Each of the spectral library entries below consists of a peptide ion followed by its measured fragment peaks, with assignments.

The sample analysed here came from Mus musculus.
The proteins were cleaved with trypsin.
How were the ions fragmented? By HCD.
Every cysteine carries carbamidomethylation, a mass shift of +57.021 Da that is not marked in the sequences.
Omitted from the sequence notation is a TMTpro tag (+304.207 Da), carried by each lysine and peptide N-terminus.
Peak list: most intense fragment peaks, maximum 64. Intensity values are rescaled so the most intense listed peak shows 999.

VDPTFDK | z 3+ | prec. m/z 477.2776
120.081   999 "F immonium"
136.076   19
146.096   14
153.102   34
171.113   65 "internal PT-28"
181.097   40 "internal PT-18"
185.092   13
187.144   17
191.118   12
199.108   16 "internal PT"
217.097   33
221.129   14
230.170   42
231.113   13
232.177   16
233.180   21
235.108   43 "internal FD-28"
249.613   18
263.103   52 "internal FD"
268.129   11
292.158   66
296.124   17
300.171   14
305.214   83 "whole tag"
308.685   13
327.202   16
336.206   104
350.204   24
357.211   20 "y3^2"
359.208   16
370.219   10
376.288   41 "a1"
388.288   32
404.283   171 "b1"
406.262   18
409.741   78
421.310   10
450.318   20
451.321   456 "y1"
471.275   10 "parent-18^3"
481.252   10
518.308   40
519.310   832 "b2"
519.346   19
548.336   22 "y2-18"
565.344   28
566.347   725 "y2"
576.331   15
616.363   88 "b3"
648.390   30
673.384   73
689.416   47 "a4"
695.407   11 "y3-18"
698.398   13
699.400   317 "b4-18"
712.414   12
713.416   292 "y3"
717.411   259 "b4"
731.427   16
732.429   18
749.437   23
750.440   29
814.463   32 "y4"
824.449   28
P(correct): 0.99

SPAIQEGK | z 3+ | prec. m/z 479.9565
166.086   11
169.061   13
194.648   19
195.077   23
212.103   13
213.087   25
226.164   29 "y1^2"
230.114   20 "internal QE-28"
230.170   12
231.156   28
232.177   12
233.180   21
236.148   13
240.098   38 "internal QE-18"
241.082   54
242.150   42 "internal IQ"
245.153   13
254.674   60 "y2^2"
258.108   56 "internal QE"
305.214   39 "whole tag"
310.190   19 "y3-18^2"
365.215   14
365.707   10
371.193   11 "internal IQE"
374.219   84 "y4-18^2"
374.237   21
388.287   17
392.246   180 "b1"
427.299   17
451.320   126 "y1"
507.338   24
508.342   503 "y2"
532.342   94 "a3"
559.333   45
560.336   999 "b3"
619.374   56 "y3-18"
636.382   17
637.384   343 "y3"
639.382   11
645.425   87 "a4"
672.416   20
673.420   349 "b4"
730.404   22
747.433   14 "y4-18"
748.416   127 "y4-17"
765.442   70 "y4"
801.478   42 "b5"
P(correct): 0.99

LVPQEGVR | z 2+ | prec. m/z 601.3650
136.076   162
158.092   62 "y1-17"
175.119   256 "y1"
200.139   36
226.118   40
230.171   44
233.180   42
246.156   66
252.109   40
305.214   76 "whole tag"
314.182   33 "y3-17"
331.209   196 "y3"
337.193   42
351.190   125
355.161   41 "internal PQE"
374.215   50
390.303   38 "a1"
394.214   34
408.211   219
418.299   193 "b1"
436.255   134
451.320   79
453.282   33
475.325   49
487.299   63
517.367   315 "b2"
530.327   195
538.352   34
560.279   59
564.314   333
566.313   57
573.369   61
592.360   44 "parent-18^2"
595.647   47
615.357   49
616.360   55
668.336   79 "y6-17"
685.363   206 "y6"
701.372   43
727.390   33
742.477   46 "b4"
743.416   157
784.432   107 "y7"
822.413   45
871.521   88 "b5"
872.458   146
873.460   186
897.515   33
928.545   60 "b6"
969.550   39
972.562   42
985.543   102
986.545   169
1023.563   53
1027.617   48 "b7"
1039.587   35
1040.586   443
1041.586   999
1044.595   353
1069.587   49
1070.583   72
1083.562   37
1099.583   53
1100.587   107
P(correct): 0.98